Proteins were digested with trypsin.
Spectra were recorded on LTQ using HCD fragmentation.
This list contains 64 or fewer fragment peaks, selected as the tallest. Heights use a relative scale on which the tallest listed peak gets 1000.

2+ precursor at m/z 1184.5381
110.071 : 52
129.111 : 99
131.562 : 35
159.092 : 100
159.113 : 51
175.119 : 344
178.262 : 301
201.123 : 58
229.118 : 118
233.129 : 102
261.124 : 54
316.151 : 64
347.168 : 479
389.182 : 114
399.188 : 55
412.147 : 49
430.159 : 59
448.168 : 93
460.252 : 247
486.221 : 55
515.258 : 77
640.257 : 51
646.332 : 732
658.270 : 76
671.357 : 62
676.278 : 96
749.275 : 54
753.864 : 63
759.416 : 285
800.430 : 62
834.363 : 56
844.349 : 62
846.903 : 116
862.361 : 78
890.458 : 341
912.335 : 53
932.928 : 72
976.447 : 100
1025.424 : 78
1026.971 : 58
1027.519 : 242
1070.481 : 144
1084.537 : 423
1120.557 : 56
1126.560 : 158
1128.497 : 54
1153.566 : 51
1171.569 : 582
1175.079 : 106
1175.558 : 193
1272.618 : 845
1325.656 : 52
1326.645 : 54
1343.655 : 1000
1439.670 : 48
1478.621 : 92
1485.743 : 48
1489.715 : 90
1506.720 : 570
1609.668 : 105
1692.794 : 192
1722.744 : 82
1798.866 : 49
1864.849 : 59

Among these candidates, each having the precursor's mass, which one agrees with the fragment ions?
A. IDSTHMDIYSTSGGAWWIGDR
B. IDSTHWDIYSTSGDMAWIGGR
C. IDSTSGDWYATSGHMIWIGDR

Candidate C: IDSTSGDWYATSGHMIWIGDR. Matching b and y ions: 10 for A, 6 for B and 28 for C.

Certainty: confident
Peaks accounted for:
110.071	imm. H
159.092	imm. W
175.119	y1
201.123	a2
229.118	b2
316.151	b3
347.168	y3
399.188	b4-H2O
460.252	y4
486.221	b5-H2O
646.332	y5
658.270	b7-H2O
676.278	b7
753.864	y13^2
759.416	y6
834.363	a8
844.349	b8-H2O
846.903	y14^2
862.361	b8
890.458	y7
932.928	y16^2
976.447	y17^2
1025.424	b9
1026.971	y18^2
1027.519	y8
1070.481	y19^2
1084.537	y9
1153.566	y10-H2O
1171.569	y10
1272.618	y11
1325.656	y12-H2O
1343.655	y12
1478.621	b14
1506.720	y13
1609.668	b15
1692.794	y14
1722.744	b16
1864.849	y16